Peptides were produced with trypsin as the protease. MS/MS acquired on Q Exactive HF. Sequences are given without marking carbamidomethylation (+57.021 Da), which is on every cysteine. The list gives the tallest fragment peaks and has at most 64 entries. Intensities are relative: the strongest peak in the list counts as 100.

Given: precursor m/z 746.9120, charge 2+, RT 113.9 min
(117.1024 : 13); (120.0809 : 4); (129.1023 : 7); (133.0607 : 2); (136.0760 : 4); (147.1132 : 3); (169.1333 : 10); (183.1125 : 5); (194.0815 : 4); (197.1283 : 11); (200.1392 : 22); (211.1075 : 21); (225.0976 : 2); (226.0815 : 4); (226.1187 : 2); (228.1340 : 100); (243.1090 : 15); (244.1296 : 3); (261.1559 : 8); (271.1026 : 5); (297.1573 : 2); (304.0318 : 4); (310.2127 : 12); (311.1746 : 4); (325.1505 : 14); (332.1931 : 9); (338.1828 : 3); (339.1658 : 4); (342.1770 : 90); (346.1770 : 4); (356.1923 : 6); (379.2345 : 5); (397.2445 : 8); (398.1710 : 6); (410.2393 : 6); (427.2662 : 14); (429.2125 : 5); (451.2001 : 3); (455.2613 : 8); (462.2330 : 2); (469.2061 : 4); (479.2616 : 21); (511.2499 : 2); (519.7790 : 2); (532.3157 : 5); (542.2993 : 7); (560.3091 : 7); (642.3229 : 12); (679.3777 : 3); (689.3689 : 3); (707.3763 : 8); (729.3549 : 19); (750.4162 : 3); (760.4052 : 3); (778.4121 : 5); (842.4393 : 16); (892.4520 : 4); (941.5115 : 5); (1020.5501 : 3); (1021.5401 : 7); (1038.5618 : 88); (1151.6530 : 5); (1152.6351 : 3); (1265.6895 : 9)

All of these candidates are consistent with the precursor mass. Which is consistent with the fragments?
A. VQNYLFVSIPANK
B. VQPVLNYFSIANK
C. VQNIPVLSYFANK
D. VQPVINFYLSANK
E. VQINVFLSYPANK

Final answer: C, VQNIPVLSYFANK.

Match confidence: 0.99
Peak annotations: 120.08: imm. F, 129.10: y1-H2O+, 136.08: imm. Y, 147.11: y1+, 169.13: PV-CO internal, 197.13: PV internal, 200.14: a2+, 211.11: b2-NH3+, 228.13: b2+, 243.11: QN internal, 244.13: y2-NH3+, 261.16: y2+, 310.21: IPV internal, 325.15: b3-NH3+, 332.19: y3+, 342.18: b3+, 356.19: QNI internal, 397.24: PVLS internal, 398.17: SYF internal, 427.27: a4+, 455.26: b4+, 462.23: y4-NH3+, 469.21: SYFA internal, 479.26: y4+, 519.78: y9++, 560.31: PVLSY internal, 642.32: y5+, 707.38: PVLSYF internal, 729.35: y6+, 842.44: y7+, 941.51: y8+, 1020.55: y9-H2O+, 1021.54: y9-NH3+, 1038.56: y9+, 1151.65: y10+, 1265.69: y11+